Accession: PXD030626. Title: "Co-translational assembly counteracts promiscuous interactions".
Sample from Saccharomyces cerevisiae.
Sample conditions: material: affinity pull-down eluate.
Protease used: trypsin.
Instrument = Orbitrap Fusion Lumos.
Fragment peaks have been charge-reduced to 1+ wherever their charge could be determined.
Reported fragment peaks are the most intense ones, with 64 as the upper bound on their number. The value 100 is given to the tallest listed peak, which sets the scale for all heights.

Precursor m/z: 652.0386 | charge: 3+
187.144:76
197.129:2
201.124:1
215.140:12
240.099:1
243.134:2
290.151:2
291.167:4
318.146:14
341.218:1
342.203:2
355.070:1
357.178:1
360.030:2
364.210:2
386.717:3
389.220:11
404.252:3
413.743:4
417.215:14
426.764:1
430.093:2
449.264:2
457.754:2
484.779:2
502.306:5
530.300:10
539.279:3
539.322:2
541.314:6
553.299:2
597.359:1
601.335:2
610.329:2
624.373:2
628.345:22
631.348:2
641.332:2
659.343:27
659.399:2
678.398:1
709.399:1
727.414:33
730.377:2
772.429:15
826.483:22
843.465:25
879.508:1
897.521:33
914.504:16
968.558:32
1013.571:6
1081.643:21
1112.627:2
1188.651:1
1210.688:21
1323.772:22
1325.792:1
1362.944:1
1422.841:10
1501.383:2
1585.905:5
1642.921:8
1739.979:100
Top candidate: TIPGYVLELAAVVSHLGSK (prob. 99%)
Modifications: none
Formula: C90H148N22O26
Calculated mass: 1953.0935 Da
Precursor mass error: +0.2 ppm
Share of listed intensity explained: 81%
Bond coverage: 15 of 18
From protein: Protein DOP1 (DOP1, Q03921)
Residues: 1387-1405
Organism: Saccharomyces cerevisiae
Neutral mass: 1953.094 Da
Fragment annotation: 1739.98 (y17) | 187.14 (a2) | 897.52 (y9) | 727.41 (y7) | 968.56 (y10) | 659.34 (internal PGYVLE) | 826.48 (y8) | 628.35 (y6) | 1323.77 (y13) | 1081.64 (y11) | 1210.69 (y12) | 417.22 (internal PGYV) | 318.15 (internal PGY) | 215.14 (b2) | 530.30 (internal PGYVL) | 1422.84 (y14) | 1642.92 (y16) | 541.31 (y5) | 1585.91 (y15) | 291.17 (y3) | 413.74 (y8++) | 404.25 (y4) | 631.35 (b6) | 364.21 (y7++) | 610.33 (y6-H2O) | 484.78 (y10++) | 449.26 (y9++) | 197.13 (b2-H2O) | 342.20 (internal VLE) | 243.13 (internal LE) | 341.22 (internal AAVV) | 879.51 (y9-H2O) | 709.40 (y7-H2O)